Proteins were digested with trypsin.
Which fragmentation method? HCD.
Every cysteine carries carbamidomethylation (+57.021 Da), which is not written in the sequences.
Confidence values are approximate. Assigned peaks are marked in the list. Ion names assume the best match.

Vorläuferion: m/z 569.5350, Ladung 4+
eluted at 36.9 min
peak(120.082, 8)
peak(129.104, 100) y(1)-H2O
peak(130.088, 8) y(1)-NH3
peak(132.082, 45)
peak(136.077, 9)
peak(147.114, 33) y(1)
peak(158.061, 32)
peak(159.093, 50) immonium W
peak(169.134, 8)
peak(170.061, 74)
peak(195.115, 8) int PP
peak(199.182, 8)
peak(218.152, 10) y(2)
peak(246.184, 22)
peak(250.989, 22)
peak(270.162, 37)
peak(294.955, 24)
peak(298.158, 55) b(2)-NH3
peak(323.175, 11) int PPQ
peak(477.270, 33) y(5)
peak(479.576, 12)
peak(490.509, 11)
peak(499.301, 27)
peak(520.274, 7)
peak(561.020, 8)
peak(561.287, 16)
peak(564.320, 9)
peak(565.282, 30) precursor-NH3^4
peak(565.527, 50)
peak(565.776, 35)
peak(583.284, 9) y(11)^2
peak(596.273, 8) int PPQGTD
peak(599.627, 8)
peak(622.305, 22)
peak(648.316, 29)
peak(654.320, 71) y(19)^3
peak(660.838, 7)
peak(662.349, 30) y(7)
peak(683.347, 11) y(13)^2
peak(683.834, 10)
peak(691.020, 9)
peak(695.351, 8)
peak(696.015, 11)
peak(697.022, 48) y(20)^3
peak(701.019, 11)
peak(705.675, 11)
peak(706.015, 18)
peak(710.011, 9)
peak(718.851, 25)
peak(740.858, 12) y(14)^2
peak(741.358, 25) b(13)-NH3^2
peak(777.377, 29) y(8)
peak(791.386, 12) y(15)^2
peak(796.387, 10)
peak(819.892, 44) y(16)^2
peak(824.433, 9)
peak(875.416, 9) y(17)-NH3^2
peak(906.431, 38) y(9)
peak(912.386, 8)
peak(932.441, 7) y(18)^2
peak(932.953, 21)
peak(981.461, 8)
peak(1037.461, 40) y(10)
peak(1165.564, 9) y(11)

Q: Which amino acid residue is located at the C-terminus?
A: Lysine [K].

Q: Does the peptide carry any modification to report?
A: Yes, list deamidation on N14.

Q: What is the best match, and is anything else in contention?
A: WKPPQGTDSIKMEN(+0.98)GQSTAAK
Probability correct: 99%

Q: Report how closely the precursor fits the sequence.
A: m/z calculated: 569.5310. Resulting error: +7.0 ppm.